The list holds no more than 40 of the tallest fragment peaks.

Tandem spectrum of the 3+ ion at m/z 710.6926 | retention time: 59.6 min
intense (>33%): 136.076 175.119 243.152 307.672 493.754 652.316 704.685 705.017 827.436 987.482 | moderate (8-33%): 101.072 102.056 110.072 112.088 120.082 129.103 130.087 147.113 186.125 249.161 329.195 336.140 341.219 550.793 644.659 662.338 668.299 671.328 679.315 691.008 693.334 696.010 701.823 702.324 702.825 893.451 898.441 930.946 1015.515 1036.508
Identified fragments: 175.119 -> y1 | 329.195 -> y3 | 243.152 -> y4(2+) | 307.672 -> y5(2+) | 493.754 -> y9(2+) | 652.316 -> y12(2+) | 930.946 -> y18(2+) | 987.482 -> y19(2+) | 827.436 -> b8 | 1015.515 -> b10 | 898.441 -> y8-17 | 704.685 -> prec-18(3+) | 705.017 -> prec-17(3+) | 101.072 -> Imm-Q | 102.056 -> Imm-E | 112.088 -> Imm-R-17
Best match: RLSLGQGDSTEAATEERGPR [fairly high]
Formula: C85H144N30O34
Intensity explained: 58%
Protein match: Protein FAM83H (FAM83H, Q6ZRV2)
Measured neutral mass: 2129.056 Da

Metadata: Sample origin: Homo sapiens. Sample conditions: material: cell line; clinical group: cervical cancer; strain: ME180C13. Protein digestion was performed with trypsin. Peptide fragmentation: HCD.